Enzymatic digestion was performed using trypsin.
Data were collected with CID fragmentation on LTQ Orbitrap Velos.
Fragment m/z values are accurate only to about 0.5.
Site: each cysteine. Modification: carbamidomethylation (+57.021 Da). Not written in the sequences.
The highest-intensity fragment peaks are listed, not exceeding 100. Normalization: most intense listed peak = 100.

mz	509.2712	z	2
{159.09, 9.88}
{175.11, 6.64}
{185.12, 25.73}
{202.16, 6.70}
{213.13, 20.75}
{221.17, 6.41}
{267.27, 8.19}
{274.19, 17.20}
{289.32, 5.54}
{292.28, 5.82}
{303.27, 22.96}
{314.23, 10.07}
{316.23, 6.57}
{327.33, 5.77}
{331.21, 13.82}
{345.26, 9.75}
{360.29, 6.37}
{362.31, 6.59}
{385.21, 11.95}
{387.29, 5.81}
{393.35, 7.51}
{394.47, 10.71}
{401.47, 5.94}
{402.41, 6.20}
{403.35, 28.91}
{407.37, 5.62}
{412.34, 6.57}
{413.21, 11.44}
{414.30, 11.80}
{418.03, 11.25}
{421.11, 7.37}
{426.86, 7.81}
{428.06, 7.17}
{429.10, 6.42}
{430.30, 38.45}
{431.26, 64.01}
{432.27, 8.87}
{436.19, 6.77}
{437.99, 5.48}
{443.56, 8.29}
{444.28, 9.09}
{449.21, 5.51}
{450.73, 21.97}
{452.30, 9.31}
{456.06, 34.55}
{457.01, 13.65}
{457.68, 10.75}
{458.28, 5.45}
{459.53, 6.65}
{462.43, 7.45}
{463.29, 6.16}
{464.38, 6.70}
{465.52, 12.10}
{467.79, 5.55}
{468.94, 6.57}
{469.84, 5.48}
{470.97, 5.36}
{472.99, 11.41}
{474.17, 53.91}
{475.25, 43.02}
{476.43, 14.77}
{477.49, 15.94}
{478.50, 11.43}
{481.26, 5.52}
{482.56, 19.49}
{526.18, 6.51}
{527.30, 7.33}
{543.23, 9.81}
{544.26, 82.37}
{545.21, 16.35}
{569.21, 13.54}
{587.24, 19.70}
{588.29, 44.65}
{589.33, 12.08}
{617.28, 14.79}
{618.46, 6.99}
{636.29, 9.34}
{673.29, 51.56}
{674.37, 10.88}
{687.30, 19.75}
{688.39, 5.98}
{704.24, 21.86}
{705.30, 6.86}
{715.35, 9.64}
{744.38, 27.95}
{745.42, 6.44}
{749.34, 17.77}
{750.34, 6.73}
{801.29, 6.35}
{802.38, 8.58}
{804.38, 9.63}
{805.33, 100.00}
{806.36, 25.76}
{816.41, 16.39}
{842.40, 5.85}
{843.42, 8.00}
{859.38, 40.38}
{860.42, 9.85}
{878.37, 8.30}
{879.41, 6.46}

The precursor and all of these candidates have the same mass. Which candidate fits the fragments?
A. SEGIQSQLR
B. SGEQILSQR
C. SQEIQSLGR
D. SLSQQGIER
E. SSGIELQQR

E: SSGIELQQR. Matched fragment ions of the b and y series: 9 for A, 8 for B, 9 for C, 5 for D and 12 for E.

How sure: 99%
Identified fragments: 303.27: y2, 345.26: b4, 413.21: y3-H2O, 431.26: y3, 432.27: y3 M+1, 474.17: b5, 527.30: y4-NH3, 544.26: y4, 545.21: y4 M+1, 569.21: b6-H2O, 587.24: b6, 673.29: y5, 674.37: y5 M+1, 715.35: b7, 843.42: y7 or b8